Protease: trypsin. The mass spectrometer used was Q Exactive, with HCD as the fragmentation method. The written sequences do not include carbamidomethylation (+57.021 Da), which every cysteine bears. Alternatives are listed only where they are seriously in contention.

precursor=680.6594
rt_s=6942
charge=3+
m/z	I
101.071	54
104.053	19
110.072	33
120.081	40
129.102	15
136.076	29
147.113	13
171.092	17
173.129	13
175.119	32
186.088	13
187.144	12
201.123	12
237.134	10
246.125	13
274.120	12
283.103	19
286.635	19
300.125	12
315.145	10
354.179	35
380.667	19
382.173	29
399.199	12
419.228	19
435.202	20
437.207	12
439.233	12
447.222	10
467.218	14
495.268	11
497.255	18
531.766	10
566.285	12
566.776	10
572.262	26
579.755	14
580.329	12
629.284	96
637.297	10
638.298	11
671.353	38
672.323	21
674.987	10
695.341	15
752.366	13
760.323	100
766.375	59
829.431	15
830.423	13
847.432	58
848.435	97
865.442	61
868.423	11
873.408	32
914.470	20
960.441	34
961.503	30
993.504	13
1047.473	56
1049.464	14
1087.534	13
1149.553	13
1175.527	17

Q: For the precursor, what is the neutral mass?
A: Multiplying (m/z − 1.00728) by 3 gives a neutral mass of 2038.956 Da.

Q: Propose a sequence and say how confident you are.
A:
1. LTDHLDAVQSSLMGHMER [99%]

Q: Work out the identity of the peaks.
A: 760.32 y6 | 629.28 y5 | 865.44 b8 | 766.38 b7 | 847.43 b8-H2O | 1047.47 y9 | 101.07 Q immonium | 960.44 y8 | 110.07 H immonium | 873.41 y7 | 175.12 y1 | 572.26 y4 | 435.20 y3 | 380.67 y6++ | 286.64 y4++ | 104.05 M immonium | 497.26 b9++ | 1175.53 y10 | 695.34 b6 | 579.76 y10-NH3++ | 1149.55 b11-H2O | 173.13 SL-CO internal | 993.50 b9 | 201.12 SL internal | 187.14 a2 | 437.21 y7++ | 315.15 y5++ | 674.99 precursor-NH3+++ | 531.77 b10-H2O++

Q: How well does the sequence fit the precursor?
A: Expected m/z 680.6594; deviation 0.0 ppm.